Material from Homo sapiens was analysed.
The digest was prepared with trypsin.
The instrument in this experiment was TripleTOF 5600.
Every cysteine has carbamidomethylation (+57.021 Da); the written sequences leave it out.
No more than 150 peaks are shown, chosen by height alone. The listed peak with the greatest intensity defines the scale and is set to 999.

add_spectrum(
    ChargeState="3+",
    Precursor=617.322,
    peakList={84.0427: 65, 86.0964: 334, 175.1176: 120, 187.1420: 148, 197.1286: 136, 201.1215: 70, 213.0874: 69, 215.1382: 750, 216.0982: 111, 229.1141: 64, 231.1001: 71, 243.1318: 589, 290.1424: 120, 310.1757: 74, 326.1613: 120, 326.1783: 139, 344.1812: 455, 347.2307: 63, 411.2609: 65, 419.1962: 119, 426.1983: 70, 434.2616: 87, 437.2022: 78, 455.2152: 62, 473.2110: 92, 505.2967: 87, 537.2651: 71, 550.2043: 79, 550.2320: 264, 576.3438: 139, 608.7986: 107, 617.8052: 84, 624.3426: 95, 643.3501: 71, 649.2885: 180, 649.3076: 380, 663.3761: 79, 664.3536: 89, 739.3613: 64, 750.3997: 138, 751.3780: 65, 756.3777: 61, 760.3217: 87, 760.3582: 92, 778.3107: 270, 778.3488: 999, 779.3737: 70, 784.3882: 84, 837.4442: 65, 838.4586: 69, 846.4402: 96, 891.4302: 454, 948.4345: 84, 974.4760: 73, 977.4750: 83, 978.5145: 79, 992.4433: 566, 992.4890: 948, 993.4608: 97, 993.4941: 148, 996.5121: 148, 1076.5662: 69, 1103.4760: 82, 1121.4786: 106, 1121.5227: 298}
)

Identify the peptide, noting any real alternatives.
ELATNLNVGTSSSAASSLK
Posterior probability: 0.99

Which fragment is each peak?
347.23 y3 | 434.26 y4 | 505.30 y5 | 576.34 y6 | 663.38 y7 | 750.40 y8 | 837.44 y9 | 243.13 b2 | 756.38 b7 | 977.48 y11-H2O | 1076.57 y12-H2O | 624.34 b6-H2O | 739.36 b7-NH3 | 996.51 b10-NH3 | 215.14 a2 | 86.10 imm L/I

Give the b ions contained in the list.
b2 and b7.

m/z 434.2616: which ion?
Assignment for m/z 434.2616: y4, i.e. the last 4 residues (SSLK), charge 1+.